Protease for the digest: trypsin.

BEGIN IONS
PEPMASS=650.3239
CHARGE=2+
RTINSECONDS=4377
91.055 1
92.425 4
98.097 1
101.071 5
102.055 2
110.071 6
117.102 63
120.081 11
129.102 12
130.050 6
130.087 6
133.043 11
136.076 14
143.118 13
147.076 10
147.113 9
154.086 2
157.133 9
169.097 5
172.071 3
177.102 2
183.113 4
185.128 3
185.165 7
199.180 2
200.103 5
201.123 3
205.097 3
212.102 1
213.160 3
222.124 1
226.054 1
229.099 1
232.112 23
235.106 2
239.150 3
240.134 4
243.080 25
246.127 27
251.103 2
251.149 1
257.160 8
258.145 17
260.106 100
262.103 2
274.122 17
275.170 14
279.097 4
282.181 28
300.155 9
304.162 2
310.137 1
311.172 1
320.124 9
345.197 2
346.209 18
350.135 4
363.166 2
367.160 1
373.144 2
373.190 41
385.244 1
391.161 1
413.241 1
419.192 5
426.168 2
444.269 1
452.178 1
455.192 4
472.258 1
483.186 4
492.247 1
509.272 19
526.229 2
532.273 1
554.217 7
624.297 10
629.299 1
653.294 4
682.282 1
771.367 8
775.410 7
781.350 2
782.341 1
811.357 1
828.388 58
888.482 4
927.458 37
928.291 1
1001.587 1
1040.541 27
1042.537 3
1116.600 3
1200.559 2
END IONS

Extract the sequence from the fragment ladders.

With a charge of 2+, the precursor at m/z 650.3239 amounts to 1298.633 Da as a neutral molecule.

y series (read from the C-terminus; start 19.018, water plus a proton):
y1 147.113: +128.095 = K
y2 275.170: +128.057 = Q
y3 346.209: +71.039 = A
y4 509.272: +163.063 = Y
y5 624.297: +115.025 = D
y6 771.367: +147.070 = F
y7 828.388: +57.021 = G
y8 927.458: +99.070 = V
y9 1040.541: +113.083 = L/I
The gap from the last y ion to the whole peptide (MH+) is 259.10, which corresponds to a mass that would fit C(+57.02) + V, or M + Q

The b series is read from the N-terminus and starts from a proton (1.007):
b2 260.106: +259.099 = a mass that would fit C(+57.02) + V, or M + Q
b3 373.190: +113.084 = L/I
b4 472.258: +99.068 = V

Result: <gap 259.099>LVGFDYAQK, incomplete where a mass is shown. L = Leu or Ile.

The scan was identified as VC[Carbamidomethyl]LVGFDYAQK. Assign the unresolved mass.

Gap 259.099 -> VC[Carbamidomethyl] (259.099)
Total: 1298.633 Da calculated, 1298.633 Da from the precursor.

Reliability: 99%
Fragment matches: y1 147.113; y2 275.170; y3 346.209; y4 509.272; y5 624.297; y6 771.367; y7 828.388; y8 927.458; y9 1040.541; b2 260.106; b3 373.190; b4 472.258; y1-H2O 129.102; y1-NH3 130.087; y2-H2O 257.160; y2-NH3 258.145; y4-NH3 492.247; y7-NH3 811.357; a2 232.112; a3 345.197; int. GF-CO 177.102; int. LV-CO 185.165; int. AQ 200.103; int. GF 205.097; int. LV 213.160; int. YA 235.106; int. C[Carbamidomethyl]L-CO 246.127; int. DY-CO 251.103; int. C[Carbamidomethyl]L 274.122; int. DY 279.097; int. GFD 320.124; int. DYA 350.135; int. YAQ 363.166; int. VGFD 419.192; int. FDY 426.168; int. GFDY 483.186; immonium Q 101.071; immonium F 120.081; immonium C(cam) 133.043; immonium Y 136.076